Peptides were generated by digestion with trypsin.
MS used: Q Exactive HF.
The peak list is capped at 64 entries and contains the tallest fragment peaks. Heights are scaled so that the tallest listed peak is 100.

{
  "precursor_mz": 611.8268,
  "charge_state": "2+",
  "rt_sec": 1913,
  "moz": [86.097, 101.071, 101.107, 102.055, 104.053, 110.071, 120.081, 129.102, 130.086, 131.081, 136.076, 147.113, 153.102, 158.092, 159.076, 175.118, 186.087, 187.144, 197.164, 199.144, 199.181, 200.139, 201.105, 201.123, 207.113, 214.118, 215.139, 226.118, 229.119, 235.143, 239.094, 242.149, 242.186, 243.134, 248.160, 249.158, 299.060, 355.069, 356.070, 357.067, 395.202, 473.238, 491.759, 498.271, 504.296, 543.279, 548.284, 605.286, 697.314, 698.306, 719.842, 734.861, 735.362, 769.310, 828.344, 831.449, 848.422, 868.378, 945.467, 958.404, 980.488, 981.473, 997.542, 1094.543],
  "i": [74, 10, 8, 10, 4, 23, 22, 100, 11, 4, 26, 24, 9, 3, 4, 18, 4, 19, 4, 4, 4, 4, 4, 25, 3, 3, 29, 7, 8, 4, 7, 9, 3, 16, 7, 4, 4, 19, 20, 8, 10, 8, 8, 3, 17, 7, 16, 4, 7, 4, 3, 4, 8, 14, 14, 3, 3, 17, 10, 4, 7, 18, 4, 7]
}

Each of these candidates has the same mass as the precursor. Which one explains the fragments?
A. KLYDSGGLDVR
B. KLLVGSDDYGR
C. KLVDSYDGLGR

Option: B; peptide: KLLVGSDDYGR.

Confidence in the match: 0.99
Peak identities: 86.097 is imm(L/I) | 101.107 is a1 | 136.076 is imm(Y) | 158.092 is y1-NH3 | 175.118 is y1 | 242.186 is b2 | 395.202 is y3 | 769.310 is y7 | 868.378 is y8 | 1094.543 is y10